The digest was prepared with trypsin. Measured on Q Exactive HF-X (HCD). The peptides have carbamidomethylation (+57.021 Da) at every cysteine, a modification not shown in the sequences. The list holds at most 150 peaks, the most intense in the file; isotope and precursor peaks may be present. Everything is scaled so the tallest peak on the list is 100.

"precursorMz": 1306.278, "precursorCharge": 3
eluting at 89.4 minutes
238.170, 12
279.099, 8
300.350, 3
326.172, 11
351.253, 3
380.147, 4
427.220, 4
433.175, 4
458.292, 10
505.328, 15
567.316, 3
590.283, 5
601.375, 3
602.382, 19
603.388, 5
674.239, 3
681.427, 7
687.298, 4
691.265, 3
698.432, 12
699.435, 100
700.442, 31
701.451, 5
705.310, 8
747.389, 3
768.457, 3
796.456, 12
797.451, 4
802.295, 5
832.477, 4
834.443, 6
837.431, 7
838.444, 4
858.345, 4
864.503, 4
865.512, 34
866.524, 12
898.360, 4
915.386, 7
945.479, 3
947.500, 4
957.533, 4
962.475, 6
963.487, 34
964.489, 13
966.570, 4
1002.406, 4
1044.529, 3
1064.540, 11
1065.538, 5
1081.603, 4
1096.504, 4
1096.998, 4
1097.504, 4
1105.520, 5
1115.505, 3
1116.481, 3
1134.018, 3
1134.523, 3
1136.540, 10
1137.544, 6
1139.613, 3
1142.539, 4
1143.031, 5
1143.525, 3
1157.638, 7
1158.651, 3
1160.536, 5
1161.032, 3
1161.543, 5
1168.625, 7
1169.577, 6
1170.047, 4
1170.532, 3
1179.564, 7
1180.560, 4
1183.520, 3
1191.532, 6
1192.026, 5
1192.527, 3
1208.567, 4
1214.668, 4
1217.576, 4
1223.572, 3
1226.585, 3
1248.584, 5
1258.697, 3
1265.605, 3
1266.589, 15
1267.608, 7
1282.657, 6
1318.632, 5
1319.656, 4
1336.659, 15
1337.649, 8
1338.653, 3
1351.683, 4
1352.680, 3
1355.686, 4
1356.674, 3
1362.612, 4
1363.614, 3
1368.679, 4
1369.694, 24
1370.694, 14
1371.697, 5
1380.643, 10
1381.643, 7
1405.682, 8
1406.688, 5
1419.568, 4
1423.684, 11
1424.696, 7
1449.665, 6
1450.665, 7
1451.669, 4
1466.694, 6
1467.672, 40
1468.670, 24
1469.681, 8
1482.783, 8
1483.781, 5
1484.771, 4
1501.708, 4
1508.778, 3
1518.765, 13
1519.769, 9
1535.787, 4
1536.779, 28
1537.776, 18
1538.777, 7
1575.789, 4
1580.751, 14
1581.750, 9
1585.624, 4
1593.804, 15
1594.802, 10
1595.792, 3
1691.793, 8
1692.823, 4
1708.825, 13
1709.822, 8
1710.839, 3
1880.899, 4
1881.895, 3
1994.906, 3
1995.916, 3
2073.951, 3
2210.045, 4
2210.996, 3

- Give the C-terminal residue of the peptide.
  K (lysine).

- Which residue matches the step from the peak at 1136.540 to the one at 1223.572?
  Gap 87.032: serine (S), residue mass 87.032.

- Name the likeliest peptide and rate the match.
  YDTPIDK[Label:2H(4)]PSDSLSIGNGDNSQQISNSDTPS[Phospho]PPPGLSK[Label:2H(4)] 0.99

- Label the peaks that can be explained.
  238.170 (y2), 279.099 (b2), 326.172 (internal PID), 351.253 (y3), 380.147 (b3), 427.220 (internal DTPI), 458.292 (internal PIDK[Label:2H(4)]), 505.328 (y5), 590.283 (b5), 602.382 (y6), 603.388 (y6 iso1), 681.427 (y7-H2O), 687.298 (b6-H2O), 699.435 (y7), 700.442 (y7 iso1), 701.451 (y7 iso2), 705.310 (b6), 768.457 (y8-H3PO4), 837.431 (b7), 865.512 (y9-H3PO4), 945.479 (y9-H2O), 963.487 (y9), 964.489 (y9 iso1), 1064.540 (y10), 1065.538 (y10 iso1), 1096.504 (b21-NH3(2+)), 1096.998 (b21-NH3(2+) iso1), 1097.504 (b21-NH3(2+) iso2), 1136.540 (b10), 1137.544 (b10 iso1), 1160.536 (b22-NH3(2+)), 1161.032 (b22-NH3(2+) iso1), 1161.543 (y11-H2O), 1168.625 (y12-H3PO4), 1179.564 (y11), 1180.560 (y11 iso1), 1223.572 (b11), 1248.584 (y12-H2O), 1266.589 (y12), 1282.657 (y13-H3PO4), 1336.659 (b12), 1362.612 (y13-H2O), 1363.614 (y13-H2O iso1), 1369.694 (y14-H3PO4), 1370.694 (y14-H3PO4 iso1), 1371.697 (y14-H3PO4 iso2), 1380.643 (y13), 1381.643 (y13 iso1), 1405.682 (b13-H2O), 1406.688 (b13-H2O iso1), 1423.684 (b13), 1424.696 (b13 iso1), 1449.665 (y14-H2O), 1450.665 (y14-H2O iso1), 1451.669 (y14-H2O iso2), 1467.672 (y14), 1468.670 (y14 iso1), 1469.681 (y14 iso2), 1482.783 (y15-H3PO4), 1483.781 (y15-H3PO4 iso1), 1508.778 (a14), 1518.765 (b14-H2O), 1519.769 (b14-H2O iso1), 1536.779 (b14), 1537.776 (b14 iso1), 1538.777 (b14 iso2), 1575.789 (b15-H2O), 1580.751 (y15), 1581.750 (y15 iso1), 1593.804 (b15), 1594.802 (b15 iso1), 1595.792 (b15 iso2), 1691.793 (y16-NH3), 1708.825 (y16), 1709.822 (y16 iso1), 1710.839 (y16 iso2)

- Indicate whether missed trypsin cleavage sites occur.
  No, none.

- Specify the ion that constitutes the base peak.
  m/z 699.435 corresponds to y7, i.e. the last 7 residues (PPPGLSK), charge 1+.

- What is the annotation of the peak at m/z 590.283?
  At m/z 590.283: b5, corresponding to the first 5 residues (YDTPI), charge 1+.

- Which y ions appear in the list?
  y2, y3, y5, y6, y7, y9, y10, y11, y12, y13, y14, y15 and y16.